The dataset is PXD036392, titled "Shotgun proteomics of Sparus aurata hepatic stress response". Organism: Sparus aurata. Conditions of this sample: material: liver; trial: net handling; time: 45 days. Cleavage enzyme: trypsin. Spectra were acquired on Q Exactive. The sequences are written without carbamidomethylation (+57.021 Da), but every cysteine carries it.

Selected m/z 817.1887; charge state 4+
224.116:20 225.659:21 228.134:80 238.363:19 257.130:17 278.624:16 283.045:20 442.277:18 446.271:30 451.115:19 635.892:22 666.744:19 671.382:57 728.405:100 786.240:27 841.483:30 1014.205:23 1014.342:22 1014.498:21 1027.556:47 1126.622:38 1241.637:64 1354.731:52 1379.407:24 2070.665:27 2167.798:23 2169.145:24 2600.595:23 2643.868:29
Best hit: VQWTDAERAAIVSLWGKIDVGEIGPQALSR (90%)
Modified residues: none; Chemical formula: C146H233N41O44; Intensity explained: 53%; Bonds covered: 9 of 29; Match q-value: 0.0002; Source protein: Ba1 globin, like (HBE1, A0A671UR14); Observed mass: 3264.726 Da; Order not fixed by the main ion series: V1-Q2, W3-I11, V12-K17, I18-D19, G21-E22, P25-Q26, A27-R30
Annotation:
228.134 → b2+
446.271 → y4+
671.382 → y6+
728.405 → y7+
841.483 → y8+
1027.556 → y10+
1126.622 → y11+
1241.637 → b11+
1354.731 → y13+